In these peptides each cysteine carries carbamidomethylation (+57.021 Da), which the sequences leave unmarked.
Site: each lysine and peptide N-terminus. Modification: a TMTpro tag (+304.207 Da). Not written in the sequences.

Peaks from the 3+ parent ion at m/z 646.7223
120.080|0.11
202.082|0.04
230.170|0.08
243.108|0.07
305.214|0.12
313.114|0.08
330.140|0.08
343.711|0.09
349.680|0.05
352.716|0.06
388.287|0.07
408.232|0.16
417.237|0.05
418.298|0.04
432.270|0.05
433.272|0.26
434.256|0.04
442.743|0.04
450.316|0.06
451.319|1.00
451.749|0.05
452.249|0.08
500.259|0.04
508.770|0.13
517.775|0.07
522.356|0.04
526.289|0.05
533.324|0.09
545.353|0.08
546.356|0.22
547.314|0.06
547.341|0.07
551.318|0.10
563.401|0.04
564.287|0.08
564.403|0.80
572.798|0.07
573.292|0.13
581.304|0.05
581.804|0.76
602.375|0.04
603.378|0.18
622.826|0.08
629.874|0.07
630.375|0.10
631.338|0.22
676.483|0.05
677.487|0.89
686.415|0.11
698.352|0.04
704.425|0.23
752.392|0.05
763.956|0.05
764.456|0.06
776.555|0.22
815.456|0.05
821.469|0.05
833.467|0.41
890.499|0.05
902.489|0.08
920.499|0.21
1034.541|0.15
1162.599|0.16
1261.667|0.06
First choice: QLGTESNQVLIK (high, 99%)
Modifications: only the fixed ones
Elemental formula: C73[13C]14H150N18[15N]4O26
Calculated mass: 1937.1443 Da
Precursor error: +0.4 ppm
Matched intensity: 58%
Bond coverage: 11 of 11
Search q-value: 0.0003
Protein match: F-box/WD repeat-containing protein 9 (FBXW9, Q5XUX1)
Residues: 204-215
Species: Homo sapiens
Order not fixed by the main ion series: none
Explained peaks: [(451.319, "y1"), (677.487, "y3"), (564.403, "y2"), (833.467, "b5"), (433.272, "b1"), (704.425, "b4"), (546.356, "b2"), (776.555, "y4"), (920.499, "b6"), (603.378, "b3"), (1162.599, "b8"), (1034.541, "b7"), (305.214, "cleaved tag"), (686.415, "b4-H2O"), (330.140, "internal SNQ"), (902.489, "b6-H2O"), (243.108, "internal NQ"), (1261.667, "b9"), (815.456, "b5-H2O"), (202.082, "internal SN")]

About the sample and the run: Organism of origin: Homo sapiens. Sample conditions: strain: GSC456; material: glioblastoma stem cells; health: glioblastoma; fraction: 04. The digesting enzyme was trypsin. Mass spectrometer Orbitrap Fusion Lumos, fragmentation HCD.